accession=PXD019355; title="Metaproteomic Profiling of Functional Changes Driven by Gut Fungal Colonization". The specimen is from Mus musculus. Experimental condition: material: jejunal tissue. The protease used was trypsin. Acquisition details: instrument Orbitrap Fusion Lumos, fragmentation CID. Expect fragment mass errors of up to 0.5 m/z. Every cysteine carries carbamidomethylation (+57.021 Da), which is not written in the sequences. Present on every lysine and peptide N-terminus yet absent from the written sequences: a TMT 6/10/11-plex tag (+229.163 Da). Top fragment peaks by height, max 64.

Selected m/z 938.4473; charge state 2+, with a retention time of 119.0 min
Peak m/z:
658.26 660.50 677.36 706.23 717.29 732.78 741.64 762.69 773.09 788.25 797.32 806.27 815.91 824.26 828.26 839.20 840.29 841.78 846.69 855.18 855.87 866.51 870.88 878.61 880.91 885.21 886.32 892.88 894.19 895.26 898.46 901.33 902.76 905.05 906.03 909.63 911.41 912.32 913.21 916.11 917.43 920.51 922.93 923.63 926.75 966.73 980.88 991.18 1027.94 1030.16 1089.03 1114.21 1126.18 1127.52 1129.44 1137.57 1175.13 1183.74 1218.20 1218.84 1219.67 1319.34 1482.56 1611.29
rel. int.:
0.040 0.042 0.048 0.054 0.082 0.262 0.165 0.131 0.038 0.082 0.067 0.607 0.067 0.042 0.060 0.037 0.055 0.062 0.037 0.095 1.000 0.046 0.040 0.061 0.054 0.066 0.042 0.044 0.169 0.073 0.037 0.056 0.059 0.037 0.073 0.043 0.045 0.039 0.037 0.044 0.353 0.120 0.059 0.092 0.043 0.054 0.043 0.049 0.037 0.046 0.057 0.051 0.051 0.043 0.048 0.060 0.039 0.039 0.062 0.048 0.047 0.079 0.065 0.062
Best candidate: TVGMVAGDEETYEVF
Confidence in the match: fairly confident
Alternative assignments: none in contention
Modified residues: only the fixed ones
Elemental formula: C80[13C]4H127N16[15N]O29S
Matched intensity: 7%
Precursor neutral mass: 1874.880 Da
Order taken from the database: T1-V5, G7-D8, E13-F15
Marked peaks:
717.29  b5
788.25  b6
1319.34  b11
1482.56  b12
916.11  y7
658.26  y5